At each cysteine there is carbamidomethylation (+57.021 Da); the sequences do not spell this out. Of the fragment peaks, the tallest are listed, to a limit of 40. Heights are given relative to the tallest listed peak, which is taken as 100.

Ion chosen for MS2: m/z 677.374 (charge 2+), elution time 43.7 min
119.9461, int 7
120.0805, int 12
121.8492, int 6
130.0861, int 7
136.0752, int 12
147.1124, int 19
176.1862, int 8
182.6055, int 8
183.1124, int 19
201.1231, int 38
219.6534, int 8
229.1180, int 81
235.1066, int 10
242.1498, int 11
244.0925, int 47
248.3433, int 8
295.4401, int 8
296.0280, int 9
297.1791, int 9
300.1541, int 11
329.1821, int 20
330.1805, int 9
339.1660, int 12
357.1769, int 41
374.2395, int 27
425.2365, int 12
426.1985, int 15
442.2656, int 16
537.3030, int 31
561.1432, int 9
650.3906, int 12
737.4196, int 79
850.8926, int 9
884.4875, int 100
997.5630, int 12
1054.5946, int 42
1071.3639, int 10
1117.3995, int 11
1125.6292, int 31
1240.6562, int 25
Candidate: IDAGLFSLYNIK [0.99]
PTMs: none
Elemental formula: C64H100N14O18
Intensity explained: 79%
Bond coverage: 10 of 11
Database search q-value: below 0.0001
Protein match: Peptidase S8/S53 domain-containing protein (Fjoh_4242, A5FC17)
Residues: 750-761
Precursor neutral mass: 1352.733 Da
Fragment assignments: 147.1124 (y1), 374.2395 (y3), 537.3030 (y4), 650.3906 (y5), 737.4196 (y6), 884.4875 (y7), 997.5630 (y8), 1054.5946 (y9), 1125.6292 (y10), 1240.6562 (y11), 229.1180 (b2), 300.1541 (b3), 357.1769 (b4), 130.0861 (y1-17), 339.1660 (b4-18), 201.1231 (a2), 329.1821 (a4), 235.1066 (internal FS), 242.1498 (internal AGL), 244.0925 (internal DAG), 120.0805 (imm(F)), 136.0752 (imm(Y))

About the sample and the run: Taxonomy: Flavobacterium johnsoniae UW101. Conditions of this sample: strain: UW101; extract: SDS-PAGE gel bands, trypsin digest. Proteins were digested with trypsin. Data acquired on Orbitrap Fusion Lumos.